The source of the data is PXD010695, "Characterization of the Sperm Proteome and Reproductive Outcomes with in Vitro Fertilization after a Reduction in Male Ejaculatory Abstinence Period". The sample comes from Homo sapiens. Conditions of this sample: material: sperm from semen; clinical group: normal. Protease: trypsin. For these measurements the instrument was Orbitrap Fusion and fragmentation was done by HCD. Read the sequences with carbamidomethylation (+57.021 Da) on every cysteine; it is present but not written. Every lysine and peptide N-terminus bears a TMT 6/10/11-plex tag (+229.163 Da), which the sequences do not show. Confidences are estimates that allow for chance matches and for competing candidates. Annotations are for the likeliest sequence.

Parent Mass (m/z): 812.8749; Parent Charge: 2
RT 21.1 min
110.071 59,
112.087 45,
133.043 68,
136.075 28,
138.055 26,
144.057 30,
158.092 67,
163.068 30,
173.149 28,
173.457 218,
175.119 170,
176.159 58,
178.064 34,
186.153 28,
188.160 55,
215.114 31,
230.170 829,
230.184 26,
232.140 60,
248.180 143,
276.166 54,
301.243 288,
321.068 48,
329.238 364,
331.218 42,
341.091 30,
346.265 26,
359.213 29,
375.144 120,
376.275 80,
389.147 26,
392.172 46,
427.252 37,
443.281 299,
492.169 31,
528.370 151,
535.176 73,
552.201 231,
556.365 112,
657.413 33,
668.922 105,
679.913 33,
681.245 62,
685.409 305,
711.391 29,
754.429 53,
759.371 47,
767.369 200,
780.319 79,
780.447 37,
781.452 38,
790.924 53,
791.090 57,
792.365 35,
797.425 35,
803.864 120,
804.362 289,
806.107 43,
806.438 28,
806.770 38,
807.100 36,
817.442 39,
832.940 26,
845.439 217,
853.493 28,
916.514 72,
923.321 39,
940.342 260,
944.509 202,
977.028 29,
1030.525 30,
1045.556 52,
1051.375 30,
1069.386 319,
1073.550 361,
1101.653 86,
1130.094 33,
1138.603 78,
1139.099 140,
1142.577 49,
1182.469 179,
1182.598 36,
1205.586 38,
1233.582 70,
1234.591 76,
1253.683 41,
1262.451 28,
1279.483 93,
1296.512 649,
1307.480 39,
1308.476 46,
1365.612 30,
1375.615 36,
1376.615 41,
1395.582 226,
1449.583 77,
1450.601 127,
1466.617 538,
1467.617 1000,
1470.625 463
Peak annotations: 112.087 is immonium R-NH3, 133.043 is immonium C(cam), 158.092 is y1-NH3, 175.119 is y1, 215.114 is y2-NH3, 230.170 is intact tag, 232.140 is y2, 301.243 is a1, 321.068 is int(CC), 329.238 is b1, 375.144 is y3-NH3, 389.147 is int(ECV), 392.172 is y3, 443.281 is b2, 528.370 is a3, 535.176 is y4-NH3, 552.201 is y4, 556.365 is b3, 657.413 is a4, 681.245 is y5, 685.409 is b4, 780.319 is y6, 803.864 is parent-H2O^2, 804.362 is parent-NH3^2, 817.442 is a5, 845.439 is b5, 916.514 is a6, 923.321 is y7-NH3, 940.342 is y7, 944.509 is b6, 1045.556 is a7, 1051.375 is y8-H2O, 1069.386 is y8, 1073.550 is b7, 1182.469 is y9, 1205.586 is a8, 1233.582 is b8, 1234.591 is b8 iso1, 1279.483 is y10-NH3, 1296.512 is y10
Putative peptide: VNIECVECCGR 99%
Modifications: only the fixed ones
Elemental formula: C61[13C]4H110N19[15N]O22S3
Monoisotopic mass: 1623.7370 Da
Precursor error: -1.1 ppm
Backbone bonds with an ion: 10 of 10
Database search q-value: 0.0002
Protein match: Transforming growth factor-beta receptor-associated protein 1 (TGFBRAP1, Q8WUH2)
Species: Homo sapiens
Neutral mass: 1623.735 Da
Order not shown by the fragments: none